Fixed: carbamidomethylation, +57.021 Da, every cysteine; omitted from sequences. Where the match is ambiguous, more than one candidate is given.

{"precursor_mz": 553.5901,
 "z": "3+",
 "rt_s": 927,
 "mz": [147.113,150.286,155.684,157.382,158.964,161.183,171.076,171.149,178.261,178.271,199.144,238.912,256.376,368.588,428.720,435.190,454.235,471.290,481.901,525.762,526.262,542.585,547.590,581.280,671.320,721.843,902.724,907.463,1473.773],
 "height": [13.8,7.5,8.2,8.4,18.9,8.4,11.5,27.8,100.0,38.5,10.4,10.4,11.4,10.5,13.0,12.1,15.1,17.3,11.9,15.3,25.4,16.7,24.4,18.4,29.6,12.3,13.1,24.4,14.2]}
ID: ESTYQGHHTM[Oxidation]PVQK
Match confidence: 90%
Other candidates: none
Chemical formula: C70H107N21O24S; Monoisotopic mass: 1657.7519 Da; Error: -2.0 ppm; Intensity explained: 26%; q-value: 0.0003; From protein: Cytochrome c oxidase subunit 3 (COX3, A0A895G7S8); Protein positions: 64-77; Measured neutral mass: 1657.748 Da; Residues the ladder does not order: E1-S2, Y4-Q5, G6-H7, H8-M10, P11-Q13
Identified fragments: 671.320 (y11^2+), 547.590 (prec-H2O^3+), 581.280 (y10-NH3^2+), 471.290 (y4), 525.762 (y9^2+), 147.113 (y1), 428.720 (y7^2+), 721.843 (y12^2+)

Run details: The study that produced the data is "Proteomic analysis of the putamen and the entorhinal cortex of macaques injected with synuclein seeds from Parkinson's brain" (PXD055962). Experimental condition: organism: Papio (baboon). The digestion used trypsin. Precursors were fragmented using HCD; instrument: Orbitrap Fusion Lumos.